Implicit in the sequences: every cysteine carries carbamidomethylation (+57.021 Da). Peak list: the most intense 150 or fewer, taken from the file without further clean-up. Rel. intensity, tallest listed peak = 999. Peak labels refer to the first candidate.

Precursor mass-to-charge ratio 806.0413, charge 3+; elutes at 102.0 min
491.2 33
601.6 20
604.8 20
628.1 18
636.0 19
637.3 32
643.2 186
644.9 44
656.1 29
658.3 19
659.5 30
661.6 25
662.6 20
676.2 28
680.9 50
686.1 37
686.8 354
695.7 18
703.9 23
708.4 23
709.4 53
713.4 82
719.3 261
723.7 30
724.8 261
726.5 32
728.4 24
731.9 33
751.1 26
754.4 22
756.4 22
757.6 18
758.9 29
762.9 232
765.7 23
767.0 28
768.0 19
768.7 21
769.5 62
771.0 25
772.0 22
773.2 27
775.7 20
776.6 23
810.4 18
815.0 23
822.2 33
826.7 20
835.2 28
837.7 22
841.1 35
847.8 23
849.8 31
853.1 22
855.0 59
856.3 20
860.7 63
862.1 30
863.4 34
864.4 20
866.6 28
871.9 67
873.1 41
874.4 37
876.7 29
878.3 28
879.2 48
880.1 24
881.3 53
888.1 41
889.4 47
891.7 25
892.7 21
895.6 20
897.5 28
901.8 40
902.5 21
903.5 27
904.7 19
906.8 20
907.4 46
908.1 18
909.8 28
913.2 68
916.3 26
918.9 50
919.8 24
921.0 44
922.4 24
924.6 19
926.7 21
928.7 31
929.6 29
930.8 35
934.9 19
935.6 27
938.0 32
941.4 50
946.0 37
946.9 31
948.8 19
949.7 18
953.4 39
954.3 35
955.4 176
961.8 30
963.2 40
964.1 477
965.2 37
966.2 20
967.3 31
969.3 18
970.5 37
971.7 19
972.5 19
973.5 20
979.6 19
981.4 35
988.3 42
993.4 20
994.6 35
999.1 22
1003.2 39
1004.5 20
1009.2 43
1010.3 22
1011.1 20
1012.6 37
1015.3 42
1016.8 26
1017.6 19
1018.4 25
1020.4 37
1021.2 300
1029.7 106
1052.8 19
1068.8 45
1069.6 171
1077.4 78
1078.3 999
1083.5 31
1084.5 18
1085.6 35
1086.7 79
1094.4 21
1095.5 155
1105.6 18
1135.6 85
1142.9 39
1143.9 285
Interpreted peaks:
  491.2 y4
  970.5 y9
  971.7 y9+i
Suggested sequence: DLPAEEANNEYSLSAHLANNMI, 90%
PTMs: none
Molecular formula: C102H158N28O38S
Calculated mass: 2415.1013 Da
Matched intensity: 1%
Bond coverage: 2 of 21
Species: Schizosaccharomyces pombe
Precursor neutral mass: 2415.102 Da

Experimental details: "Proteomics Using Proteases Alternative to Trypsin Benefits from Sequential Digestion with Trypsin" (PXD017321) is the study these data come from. The specimen is from Schizosaccharomyces pombe OY26. Fragmentation was carried out by CID, with LTQ Orbitrap Elite as the instrument. MS2 resolution: low (0.5 m/z tolerance).